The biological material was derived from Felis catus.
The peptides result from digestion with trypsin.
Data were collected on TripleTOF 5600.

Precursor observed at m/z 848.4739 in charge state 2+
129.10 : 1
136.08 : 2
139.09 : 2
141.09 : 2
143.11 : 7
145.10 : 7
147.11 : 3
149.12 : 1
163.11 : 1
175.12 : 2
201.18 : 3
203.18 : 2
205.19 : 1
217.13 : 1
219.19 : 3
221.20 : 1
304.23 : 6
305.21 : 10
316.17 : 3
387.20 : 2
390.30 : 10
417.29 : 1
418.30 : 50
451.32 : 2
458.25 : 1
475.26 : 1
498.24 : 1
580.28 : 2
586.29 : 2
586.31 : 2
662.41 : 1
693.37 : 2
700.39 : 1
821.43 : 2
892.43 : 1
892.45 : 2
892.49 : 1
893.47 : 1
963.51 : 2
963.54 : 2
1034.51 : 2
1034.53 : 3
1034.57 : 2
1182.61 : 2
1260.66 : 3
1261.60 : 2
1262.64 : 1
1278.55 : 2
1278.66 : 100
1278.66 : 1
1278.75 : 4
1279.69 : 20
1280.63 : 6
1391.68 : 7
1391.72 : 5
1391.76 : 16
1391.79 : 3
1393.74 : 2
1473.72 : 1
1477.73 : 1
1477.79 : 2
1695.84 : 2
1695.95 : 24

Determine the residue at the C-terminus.
Arginine (R).

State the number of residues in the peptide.
A total of 13 residues.

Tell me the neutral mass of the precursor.
The neutral mass is 1694.933 Da, from (m/z − 1.00728) × 2.

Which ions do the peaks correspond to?
175.12 → y_1
580.28 → y_5
693.37 → y_6
821.43 → y_7
892.45 → y_8
963.51 → y_9
1034.53 → y_10
1278.66 → y_12
418.30 → b_1
662.41 → b_3
1260.66 → y_12-H2O
390.30 → a_1
1695.95 → precursor
316.17 → internal-PFA
387.20 → internal-PFAA
305.21 → tag ion

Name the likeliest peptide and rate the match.
(+304.21)-LPFAAAQIGNSFR (very high)

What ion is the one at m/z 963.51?
At m/z 963.51: y_9, corresponding to the last 9 residues (AAQIGNSFR), charge 1+.

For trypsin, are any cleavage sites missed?
Zero missed sites.

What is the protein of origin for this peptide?
Glycine--tRNA ligase (A0ABI7YAH7), residues 427 to 439 (not unique: other genes encoding it, 2).

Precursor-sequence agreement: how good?
By calculation the m/z is 848.4778, which means an error of -4.6 ppm.